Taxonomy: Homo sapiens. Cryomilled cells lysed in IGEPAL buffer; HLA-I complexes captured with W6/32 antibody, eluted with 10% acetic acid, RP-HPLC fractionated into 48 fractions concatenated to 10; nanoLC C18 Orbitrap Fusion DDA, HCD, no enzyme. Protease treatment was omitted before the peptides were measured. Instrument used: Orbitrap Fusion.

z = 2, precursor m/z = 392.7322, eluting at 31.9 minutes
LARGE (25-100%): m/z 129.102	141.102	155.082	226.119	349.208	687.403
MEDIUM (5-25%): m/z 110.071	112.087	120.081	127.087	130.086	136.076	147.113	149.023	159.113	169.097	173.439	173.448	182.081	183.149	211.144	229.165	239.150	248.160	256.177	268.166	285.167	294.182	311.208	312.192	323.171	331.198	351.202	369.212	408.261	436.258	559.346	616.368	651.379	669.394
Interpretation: PAGPLTTK 99%
Modified residues: none
Precursor error: +1.0 ppm
Explained intensity: 76%
Cleavages seen: 7 of 7
Residues the ladder does not order: none
Fragment assignments: 127.087 (GP-28 internal); 129.102 (y(1)-18); 130.086 (y(1)-17); 141.102 (a(2)); 147.113 (y(1)); 155.082 (GP internal); 169.097 (b(2)); 183.149 (PL-28 internal); 211.144 (PL internal); 226.119 (b(3)); 248.160 (y(2)); 268.166 (GPL internal); 294.182 (PLT-18 internal); 312.192 (PLT internal); 323.171 (b(4)); 331.198 (y(3)-18); 349.208 (y(3)); 369.212 (GPLT internal); 408.261 (a(5)); 436.258 (b(5)); 559.346 (y(5)); 616.368 (y(6)); 669.394 (y(7)-18); 687.403 (y(7))